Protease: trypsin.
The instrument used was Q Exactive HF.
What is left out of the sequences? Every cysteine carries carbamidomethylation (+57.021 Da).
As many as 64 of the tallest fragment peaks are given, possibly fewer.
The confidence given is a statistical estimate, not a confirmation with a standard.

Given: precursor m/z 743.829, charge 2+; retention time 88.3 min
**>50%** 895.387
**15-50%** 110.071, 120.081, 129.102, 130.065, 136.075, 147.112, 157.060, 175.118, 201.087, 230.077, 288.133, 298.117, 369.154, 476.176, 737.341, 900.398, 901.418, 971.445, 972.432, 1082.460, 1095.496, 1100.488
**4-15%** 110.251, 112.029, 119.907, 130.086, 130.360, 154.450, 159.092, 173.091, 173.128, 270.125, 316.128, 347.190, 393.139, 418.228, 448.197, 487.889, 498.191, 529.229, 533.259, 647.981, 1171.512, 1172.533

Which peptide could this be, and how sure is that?
- EWAEAYGFDAAEK 0.99

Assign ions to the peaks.
147.11 y1 | 347.19 y3 | 418.23 y4 | 533.26 y5 | 737.34 y7 | 900.40 y8 | 971.45 y9 | 1100.49 y10 | 1171.51 y11 | 316.13 b2 | 129.10 y1-18 | 130.09 y1-17 | 1082.46 y10-18 | 298.12 b2-18 | 369.15 b3-18 | 498.19 b4-18 | 288.13 a2 | 173.09 int AE-28 | 201.09 int AE | 120.08 imm(F) | 136.08 imm(Y) | 159.09 imm(W)

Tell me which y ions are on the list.
y1, y3, y4, y5, y7, y8, y9, y10 and y11.

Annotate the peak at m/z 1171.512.
m/z 1171.512 represents y11, namely the last 11 residues (AEAYGFDAAEK), charge 1+.

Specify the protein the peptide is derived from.
16S rRNA (cytosine(967)-C(5))-methyltransferase (BATR1942_05665, A0ABM5LW38), residues 157 to 169.

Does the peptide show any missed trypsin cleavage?
Missed cleavages: none.